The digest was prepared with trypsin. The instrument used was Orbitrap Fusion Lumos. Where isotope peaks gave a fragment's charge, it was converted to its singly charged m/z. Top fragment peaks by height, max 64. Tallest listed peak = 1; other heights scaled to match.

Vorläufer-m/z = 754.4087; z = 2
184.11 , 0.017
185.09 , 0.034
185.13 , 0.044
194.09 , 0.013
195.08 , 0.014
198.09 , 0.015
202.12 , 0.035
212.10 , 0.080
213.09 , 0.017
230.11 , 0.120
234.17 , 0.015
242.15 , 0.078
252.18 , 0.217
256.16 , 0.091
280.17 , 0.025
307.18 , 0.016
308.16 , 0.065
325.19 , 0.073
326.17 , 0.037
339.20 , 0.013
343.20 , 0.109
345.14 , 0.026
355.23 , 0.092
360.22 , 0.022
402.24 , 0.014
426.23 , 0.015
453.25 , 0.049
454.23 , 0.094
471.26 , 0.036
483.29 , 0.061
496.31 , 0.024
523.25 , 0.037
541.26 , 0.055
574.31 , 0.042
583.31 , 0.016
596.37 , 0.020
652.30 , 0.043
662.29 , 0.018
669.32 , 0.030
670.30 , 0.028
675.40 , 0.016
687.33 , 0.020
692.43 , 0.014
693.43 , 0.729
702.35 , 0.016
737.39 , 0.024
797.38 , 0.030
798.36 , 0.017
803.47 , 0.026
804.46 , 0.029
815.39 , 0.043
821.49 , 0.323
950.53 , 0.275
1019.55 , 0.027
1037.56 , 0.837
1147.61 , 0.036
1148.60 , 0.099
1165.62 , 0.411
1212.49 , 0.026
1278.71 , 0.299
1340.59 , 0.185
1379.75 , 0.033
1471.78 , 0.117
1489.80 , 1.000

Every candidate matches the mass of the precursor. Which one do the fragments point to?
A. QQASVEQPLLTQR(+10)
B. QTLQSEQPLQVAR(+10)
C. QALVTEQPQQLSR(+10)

It's B: QTLQSEQPLQVAR(+10).

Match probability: 99%
Labelled peaks: 1037.56 [y9], 693.43 [y6], 1165.62 [y10], 821.49 [y7], 1278.71 [y11], 950.53 [y8], 230.11 [b2], 343.20 [b3], 1148.60 [y10-NH3], 454.23 [b4-NH3], 355.23 [y3], 256.16 [y2], 212.10 [b2-H2O], 242.15 [internal-LQ], 325.19 [b3-H2O], 483.29 [y4], 541.26 [b5-NH3], 453.25 [b4-H2O], 185.13 [y1], 815.39 [b7], 574.31 [y10-H2O^2], 326.17 [b3-NH3], 1147.61 [y10-H2O], 471.26 [b4], 202.12 [a2], 1379.75 [y12], 797.38 [b7-H2O], 669.32 [b6-H2O], 804.46 [y7-NH3], 670.30 [b6-NH3], 1019.55 [y9-H2O], 345.14 [internal-QSE], 687.33 [b6], 596.37 [y5], 798.36 [b7-NH3], 213.09 [b2-NH3], 583.31 [y10^2], 339.20 [internal-QPL]